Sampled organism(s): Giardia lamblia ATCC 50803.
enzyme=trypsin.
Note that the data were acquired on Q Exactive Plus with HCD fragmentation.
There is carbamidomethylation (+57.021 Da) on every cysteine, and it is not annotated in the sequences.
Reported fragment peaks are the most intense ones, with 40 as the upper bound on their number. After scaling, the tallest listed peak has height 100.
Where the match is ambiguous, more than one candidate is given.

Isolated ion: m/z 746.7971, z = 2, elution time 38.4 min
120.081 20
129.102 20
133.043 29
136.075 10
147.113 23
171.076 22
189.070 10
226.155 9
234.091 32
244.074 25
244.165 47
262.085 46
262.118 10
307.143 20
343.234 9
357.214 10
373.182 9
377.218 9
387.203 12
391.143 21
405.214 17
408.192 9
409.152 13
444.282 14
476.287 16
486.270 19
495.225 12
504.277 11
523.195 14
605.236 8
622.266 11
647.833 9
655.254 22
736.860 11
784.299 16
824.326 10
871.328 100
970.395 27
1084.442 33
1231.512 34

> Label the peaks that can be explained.
871.328 → y7+
262.085 → b2+
1231.512 → y10+
1084.442 → y9+
234.091 → a2+
133.043 → a1+
970.395 → y8+
244.074 → b2-H2O+
147.113 → y1+
655.254 → y5+
391.143 → b3-H2O+
307.143 → y2+
120.081 → Imm-F
129.102 → y1-H2O+
784.299 → y6+
523.195 → b4+
409.152 → b3+
495.225 → y4+
622.266 → b5+
262.118 → internal-FN
408.192 → y3+
605.236 → b5-NH3+

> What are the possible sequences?
CTFNVSECSTCK
Probability correct: 99%
Alternatives: none in contention

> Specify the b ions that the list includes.
b2, b3, b4 and b5.